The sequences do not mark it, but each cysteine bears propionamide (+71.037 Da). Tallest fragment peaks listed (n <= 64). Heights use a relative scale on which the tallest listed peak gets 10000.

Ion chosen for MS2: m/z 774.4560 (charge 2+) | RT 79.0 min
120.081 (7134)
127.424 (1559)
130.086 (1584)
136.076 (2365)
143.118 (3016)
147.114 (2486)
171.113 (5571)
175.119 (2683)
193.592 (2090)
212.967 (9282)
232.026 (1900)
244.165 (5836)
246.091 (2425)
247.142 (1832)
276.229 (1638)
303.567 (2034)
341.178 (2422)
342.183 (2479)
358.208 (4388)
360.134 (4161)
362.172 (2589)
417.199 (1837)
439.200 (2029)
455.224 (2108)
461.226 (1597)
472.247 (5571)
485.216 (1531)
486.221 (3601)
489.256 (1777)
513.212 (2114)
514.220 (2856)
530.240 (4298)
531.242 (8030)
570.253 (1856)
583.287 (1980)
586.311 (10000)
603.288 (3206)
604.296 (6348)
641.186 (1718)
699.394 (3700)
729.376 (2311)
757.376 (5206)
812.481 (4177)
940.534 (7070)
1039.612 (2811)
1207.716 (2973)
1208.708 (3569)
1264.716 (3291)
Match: AVLGPAVQLLPWQR
ID confidence: 0.99
Could also be: -
Mods: none
Molecular formula: C73H118N20O17
Calculated monoisotopic mass: 1546.8984 Da
Intensity explained: 26%
Bond coverage: 9 of 13
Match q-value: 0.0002
Interpreted peaks: y1 175.12, y3 489.26, y4 586.31, y5 699.39, y6 812.48, y7 940.53, y8 1039.61, y11 1264.72, b2 171.11, a2 143.12

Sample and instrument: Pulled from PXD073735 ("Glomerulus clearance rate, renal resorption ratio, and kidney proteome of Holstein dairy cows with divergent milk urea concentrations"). This one is from Bos taurus. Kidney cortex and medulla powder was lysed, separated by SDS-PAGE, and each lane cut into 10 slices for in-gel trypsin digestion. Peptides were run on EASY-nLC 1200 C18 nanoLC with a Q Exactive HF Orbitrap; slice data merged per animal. Experimental condition: strain: German Holstein; material: kidney cortex and medulla; medium: total mixed ration, 15% crude protein. The sample was digested using trypsin. MS instrument: Q Exactive HF.